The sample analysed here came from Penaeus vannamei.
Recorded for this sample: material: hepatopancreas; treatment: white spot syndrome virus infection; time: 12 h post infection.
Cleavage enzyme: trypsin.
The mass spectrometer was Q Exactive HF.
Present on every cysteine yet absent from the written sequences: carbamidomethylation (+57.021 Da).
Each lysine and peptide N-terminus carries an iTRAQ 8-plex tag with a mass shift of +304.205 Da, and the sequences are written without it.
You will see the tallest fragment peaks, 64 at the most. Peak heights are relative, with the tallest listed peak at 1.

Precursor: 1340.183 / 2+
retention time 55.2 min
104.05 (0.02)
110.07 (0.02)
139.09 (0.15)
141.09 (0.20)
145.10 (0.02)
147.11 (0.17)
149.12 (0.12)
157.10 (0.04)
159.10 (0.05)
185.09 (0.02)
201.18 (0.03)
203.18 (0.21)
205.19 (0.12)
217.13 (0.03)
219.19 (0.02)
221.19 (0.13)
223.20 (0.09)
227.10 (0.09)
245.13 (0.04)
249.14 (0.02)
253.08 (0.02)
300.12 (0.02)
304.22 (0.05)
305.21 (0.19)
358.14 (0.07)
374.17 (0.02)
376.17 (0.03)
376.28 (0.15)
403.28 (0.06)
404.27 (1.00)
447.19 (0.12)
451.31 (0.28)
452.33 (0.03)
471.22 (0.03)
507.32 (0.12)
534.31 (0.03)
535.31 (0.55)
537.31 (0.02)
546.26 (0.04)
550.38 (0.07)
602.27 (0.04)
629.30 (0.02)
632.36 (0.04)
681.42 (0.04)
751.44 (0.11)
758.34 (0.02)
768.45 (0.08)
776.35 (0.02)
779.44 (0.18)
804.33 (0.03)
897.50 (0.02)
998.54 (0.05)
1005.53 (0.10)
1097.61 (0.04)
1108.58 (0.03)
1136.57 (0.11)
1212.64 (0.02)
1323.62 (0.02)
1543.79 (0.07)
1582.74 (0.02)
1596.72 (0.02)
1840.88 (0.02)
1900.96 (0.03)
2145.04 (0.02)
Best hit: VMPFPEMPSFDVTESMVK
Chance of being right: 0.99
Not ruled out: none found
Modifications: only the fixed ones; Elemental formula: C107[13C]14H191N25[15N]2O34S3; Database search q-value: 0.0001; Protein's organism: Penaeus vannamei
Fragment assignments: 104.05 = Imm-M, 157.10 = internal-PS-CO, 185.09 = internal-PS, 217.13 = internal-PF-CO, 227.10 = internal-PE, 245.13 = internal-PF, 358.14 = internal-PEM, 374.17 = internal-FPE, 376.17 = internal-MPF, 376.28 = a1+, 404.27 = b1+, 447.19 = internal-ESMV, 451.31 = y1+, 507.32 = a2+, 535.31 = b2+, 550.38 = y2+, 632.36 = b3+, 681.42 = y3+, 751.44 = y4-NH3+, 768.45 = y4+, 779.44 = b4+, 897.50 = y5+, 998.54 = y6+, 1005.53 = b6+, 1097.61 = y7+, 1108.58 = a7+, 1136.57 = b7+, 1212.64 = y8+, 1543.79 = y11+, 1582.74 = b11+, 2145.04 = y16+